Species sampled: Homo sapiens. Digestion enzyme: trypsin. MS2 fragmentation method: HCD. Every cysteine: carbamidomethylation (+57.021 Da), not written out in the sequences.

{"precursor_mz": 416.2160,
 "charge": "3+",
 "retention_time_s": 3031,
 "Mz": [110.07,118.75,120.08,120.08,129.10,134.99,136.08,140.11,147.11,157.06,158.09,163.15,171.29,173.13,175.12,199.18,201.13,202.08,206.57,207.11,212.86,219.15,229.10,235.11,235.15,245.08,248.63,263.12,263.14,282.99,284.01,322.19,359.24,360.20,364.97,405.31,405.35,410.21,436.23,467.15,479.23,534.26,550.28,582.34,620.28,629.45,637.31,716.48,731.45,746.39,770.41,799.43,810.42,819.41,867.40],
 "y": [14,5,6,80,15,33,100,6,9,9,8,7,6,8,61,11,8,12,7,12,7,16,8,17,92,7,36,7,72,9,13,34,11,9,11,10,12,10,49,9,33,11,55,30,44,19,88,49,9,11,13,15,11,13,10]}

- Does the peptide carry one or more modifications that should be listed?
  Negative.

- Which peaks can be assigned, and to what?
  175.12 [y(1) +R], 322.19 [y(2) +F], 436.23 [y(3) +N], 550.28 [y(4) +N], 637.31 [y(5) +S], 263.14 [b(2) +YV], 410.21 [b(3) +F], 158.09 [y(1)-NH3], 620.28 [y(5)-NH3], 819.41 [y(7)-H2O], 479.23 [b(4)-H2O], 235.15 [a(2)], 173.13 [internal SI-CO], 201.13 [internal SI], 202.08 [internal SN], 207.11 [internal FS-CO], 235.11 [internal FS], 120.08 [imm(F)], 136.08 [imm(Y)]

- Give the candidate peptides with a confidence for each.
  YVFSISNNFR
Certainty: 99%

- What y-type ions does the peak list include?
  y1, y2, y3, y4 and y5.